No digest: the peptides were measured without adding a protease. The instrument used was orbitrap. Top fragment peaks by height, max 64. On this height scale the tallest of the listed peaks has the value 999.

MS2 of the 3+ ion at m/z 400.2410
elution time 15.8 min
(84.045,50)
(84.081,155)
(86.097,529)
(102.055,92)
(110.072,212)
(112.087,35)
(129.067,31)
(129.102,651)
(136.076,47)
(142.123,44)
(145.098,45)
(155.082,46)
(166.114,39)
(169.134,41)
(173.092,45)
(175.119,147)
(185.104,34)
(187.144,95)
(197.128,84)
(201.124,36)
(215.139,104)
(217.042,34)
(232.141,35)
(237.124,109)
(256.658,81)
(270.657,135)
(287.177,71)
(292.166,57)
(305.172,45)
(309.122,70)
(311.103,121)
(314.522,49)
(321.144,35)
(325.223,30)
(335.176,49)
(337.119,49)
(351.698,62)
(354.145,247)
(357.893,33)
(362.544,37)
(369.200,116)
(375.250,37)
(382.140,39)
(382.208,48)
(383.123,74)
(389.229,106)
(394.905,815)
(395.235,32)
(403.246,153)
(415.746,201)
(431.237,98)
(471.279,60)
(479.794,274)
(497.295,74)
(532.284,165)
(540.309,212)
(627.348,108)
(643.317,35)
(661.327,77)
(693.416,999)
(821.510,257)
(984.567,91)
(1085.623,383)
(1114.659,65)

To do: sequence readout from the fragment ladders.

The neutral mass calculated from the precursor m/z 400.2410 and charge 3+ is 1197.701 Da.

y ladder from the C-terminus, baseline water + proton = 19.018:
y1 175.119: +156.101 = R
y2 232.141: +57.022 = G
y3 369.200: +137.059 = H
y4 497.295: +128.095 = K
y6 693.416: +196.121 = a gap consistent with P + V
y7 821.510: +128.094 = K
y8 984.567: +163.057 = Y
y9 1085.623: +101.056 = T
From the final y ion to the full peptide (MH+): 113.09 = L/I

From these steps alone: LTYK(196.121 Da)KHGR. Each L may be isoleucine.

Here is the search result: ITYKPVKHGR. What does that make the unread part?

Gap 196.121 -> PV (196.121)
The peptide's calculated mass is 1197.698 Da.

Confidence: 99%
Labelled peaks:
  84.081 Imm-K-NH3
  86.097 Imm-L/I
  110.072 Imm-H
  112.087 Imm-R-NH3
  136.076 Imm-Y
  175.119 y(1)
  185.104 y(3)++
  187.144 a(2)
  197.128 b(2)-H2O
  215.139 b(2)
  232.141 y(2)
  325.223 internal-KPV
  362.544 y(9)+++
  369.200 y(3)
  497.295 y(4)
  693.416 y(6)
  821.510 y(7)
  984.567 y(8)
  1085.623 y(9)